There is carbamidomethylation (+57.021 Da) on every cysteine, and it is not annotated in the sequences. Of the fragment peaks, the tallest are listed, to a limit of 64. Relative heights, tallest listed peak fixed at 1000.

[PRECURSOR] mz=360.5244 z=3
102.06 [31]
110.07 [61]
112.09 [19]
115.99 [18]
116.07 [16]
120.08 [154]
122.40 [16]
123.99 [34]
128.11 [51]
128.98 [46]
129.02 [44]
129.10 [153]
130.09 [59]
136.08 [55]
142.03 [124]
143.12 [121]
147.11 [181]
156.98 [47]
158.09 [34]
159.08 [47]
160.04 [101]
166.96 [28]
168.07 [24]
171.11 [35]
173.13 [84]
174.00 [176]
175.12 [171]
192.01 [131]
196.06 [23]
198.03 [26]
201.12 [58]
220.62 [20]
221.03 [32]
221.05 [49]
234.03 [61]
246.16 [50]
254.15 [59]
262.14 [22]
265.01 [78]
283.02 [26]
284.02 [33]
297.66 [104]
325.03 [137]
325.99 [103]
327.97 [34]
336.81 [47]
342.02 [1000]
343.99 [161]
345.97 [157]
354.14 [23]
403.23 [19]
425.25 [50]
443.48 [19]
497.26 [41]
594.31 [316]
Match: VTGIDPGHQR [98%]
Modifications: none | Monoisotopic mass: 1078.5520 Da | Precursor mass error: -0.5 ppm | Intensity explained: 19% | Backbone bonds with an ion: 5 of 9 | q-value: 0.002 | Order not shown by the fragments: V1-T2, G3-D5, H8-Q9
Fragment assignments: 594.31 y5 | 175.12 y1 | 297.66 y5²⁺ | 173.13 a2 | 110.07 imm H | 201.12 b2 | 497.26 y4 | 158.09 y1-NH3 | 220.62 y3²⁺ | 112.09 imm R-NH3

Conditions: Digestion of the proteins employed trypsin. Spectra were acquired on Orbitrap Fusion. Fragments with a clear isotope pattern were recalculated as singly charged ions.